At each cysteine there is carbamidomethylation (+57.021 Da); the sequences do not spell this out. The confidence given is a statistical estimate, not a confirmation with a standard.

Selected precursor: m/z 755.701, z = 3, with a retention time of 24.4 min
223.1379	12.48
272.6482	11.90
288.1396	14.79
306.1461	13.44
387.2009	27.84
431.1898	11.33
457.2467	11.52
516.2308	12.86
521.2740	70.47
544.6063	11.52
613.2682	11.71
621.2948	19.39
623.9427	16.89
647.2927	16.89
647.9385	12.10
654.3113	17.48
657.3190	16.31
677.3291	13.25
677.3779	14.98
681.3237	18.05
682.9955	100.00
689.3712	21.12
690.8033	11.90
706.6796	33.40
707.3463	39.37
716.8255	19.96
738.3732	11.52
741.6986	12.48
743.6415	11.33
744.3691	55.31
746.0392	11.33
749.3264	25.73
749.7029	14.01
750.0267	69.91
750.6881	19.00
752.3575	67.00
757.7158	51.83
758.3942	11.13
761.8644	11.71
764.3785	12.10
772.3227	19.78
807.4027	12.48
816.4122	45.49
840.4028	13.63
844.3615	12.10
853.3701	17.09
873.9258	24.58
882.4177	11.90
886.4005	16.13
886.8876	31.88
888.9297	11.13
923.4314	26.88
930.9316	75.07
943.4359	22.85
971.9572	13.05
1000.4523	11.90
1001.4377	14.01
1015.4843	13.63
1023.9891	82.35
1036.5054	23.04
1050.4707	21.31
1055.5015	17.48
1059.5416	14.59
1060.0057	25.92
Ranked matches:
* FASVNDKGEFESPIPSDNRR, probability 0.90
Mods: none
Theoretical neutral mass: 2264.0822 Da
Intensity explained: 49%
Ion assignments: y3^2 (223.14), b3-18 (288.14), b3 (306.15), b4-18 (387.20), y9^2 (521.27), b12-18^2 (647.29), y18^3 (683.00), y19^3 (706.68), y6 (744.37), precursor-18^3 (749.70), precursor-17^3 (750.03), y13^2 (752.36), y14-18^2 (807.40), y14^2 (816.41), y15^2 (873.93), y16^2 (930.93), y17-17^2 (971.96), y18-17^2 (1015.48), y18^2 (1023.99)

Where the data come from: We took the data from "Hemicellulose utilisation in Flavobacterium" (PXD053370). The biological material was derived from Flavobacterium sp. F52. Peptides were produced with trypsin as the protease. Instrument = Orbitrap Fusion.